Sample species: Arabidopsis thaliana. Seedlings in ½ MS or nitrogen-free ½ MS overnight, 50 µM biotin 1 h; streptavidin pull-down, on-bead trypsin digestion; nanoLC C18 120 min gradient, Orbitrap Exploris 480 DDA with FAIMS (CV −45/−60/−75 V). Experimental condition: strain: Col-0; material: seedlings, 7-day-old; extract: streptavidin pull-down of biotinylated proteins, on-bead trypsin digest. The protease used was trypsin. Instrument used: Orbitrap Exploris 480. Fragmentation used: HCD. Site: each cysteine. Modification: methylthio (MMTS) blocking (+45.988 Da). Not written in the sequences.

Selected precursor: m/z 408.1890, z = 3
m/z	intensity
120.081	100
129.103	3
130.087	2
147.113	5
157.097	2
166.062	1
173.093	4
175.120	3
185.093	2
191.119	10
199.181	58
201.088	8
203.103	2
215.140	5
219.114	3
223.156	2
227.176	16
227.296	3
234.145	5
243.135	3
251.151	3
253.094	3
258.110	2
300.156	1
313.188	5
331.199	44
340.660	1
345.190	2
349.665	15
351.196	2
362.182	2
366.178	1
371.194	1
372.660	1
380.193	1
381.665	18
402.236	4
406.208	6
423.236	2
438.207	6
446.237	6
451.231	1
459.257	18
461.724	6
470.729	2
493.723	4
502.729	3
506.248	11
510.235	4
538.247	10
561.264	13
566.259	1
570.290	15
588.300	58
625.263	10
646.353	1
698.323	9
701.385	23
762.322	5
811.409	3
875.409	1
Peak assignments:
175.120 → y1
510.235 → y4
625.263 → y5
762.322 → y6
381.665 → y6²⁺
875.409 → y7
438.207 → y7²⁺
502.729 → y8²⁺
538.247 → y9²⁺
219.114 → b2
345.190 → y3-CH4SO
446.237 → y4-CH4SO
561.264 → y5-CH4SO
698.323 → y6-CH4SO
349.665 → y6-CH4SO²⁺
372.660 → y6-H2O²⁺
811.409 → y7-CH4SO
406.208 → y7-CH4SO²⁺
470.729 → y8-CH4SO²⁺
493.723 → y8-H2O²⁺
506.248 → y9-CH4SO²⁺
191.119 → a2
362.182 → ELH-H2O internal
366.178 → LHD internal
380.193 → ELH internal
451.231 → AELH internal
120.081 → immonium F
Top hit: FAELHDTSM(+15.99)R [0.99]
PTMs: oxidation on M9
Calculated mass: 1221.5448 Da
Bonds covered: 7 of 9
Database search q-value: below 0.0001